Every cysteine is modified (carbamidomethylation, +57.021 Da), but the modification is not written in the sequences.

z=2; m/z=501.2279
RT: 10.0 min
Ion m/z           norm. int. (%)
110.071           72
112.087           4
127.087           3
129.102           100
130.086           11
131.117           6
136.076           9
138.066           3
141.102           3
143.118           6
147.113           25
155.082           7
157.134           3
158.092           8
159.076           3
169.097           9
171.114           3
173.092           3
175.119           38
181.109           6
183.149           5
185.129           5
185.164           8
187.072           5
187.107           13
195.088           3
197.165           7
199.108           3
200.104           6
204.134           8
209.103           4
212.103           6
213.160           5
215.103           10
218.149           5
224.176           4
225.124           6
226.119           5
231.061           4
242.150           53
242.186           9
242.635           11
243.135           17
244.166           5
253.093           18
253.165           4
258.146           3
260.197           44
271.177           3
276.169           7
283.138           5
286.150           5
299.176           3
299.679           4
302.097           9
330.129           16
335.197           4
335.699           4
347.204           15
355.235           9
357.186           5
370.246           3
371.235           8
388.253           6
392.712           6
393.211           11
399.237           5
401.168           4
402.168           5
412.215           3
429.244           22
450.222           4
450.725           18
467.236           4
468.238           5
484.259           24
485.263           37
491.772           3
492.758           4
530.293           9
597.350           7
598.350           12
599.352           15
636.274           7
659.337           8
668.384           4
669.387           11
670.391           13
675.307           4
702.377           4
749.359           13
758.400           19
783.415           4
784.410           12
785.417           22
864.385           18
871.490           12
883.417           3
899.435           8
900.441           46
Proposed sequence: HDISEMNR
Estimated confidence: 60%
Lower-ranked matches: n/a
Observed mass: 1000.441 Da
Peaks accounted for: 110.071 imm(H); 112.087 imm(R-17); 158.092 y(1)-17; 175.119 y(1); 253.093 b(2); 636.274 y(5); 749.359 y(6); 864.385 y(7)

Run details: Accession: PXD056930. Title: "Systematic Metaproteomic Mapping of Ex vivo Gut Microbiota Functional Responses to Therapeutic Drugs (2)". Recorded for this sample: organism: human gut metagenome; material: feces (ex vivo cultured gut microbiota). For digestion, trypsin was used. Recorded with HCD fragmentation (instrument: Orbitrap Exploris 480).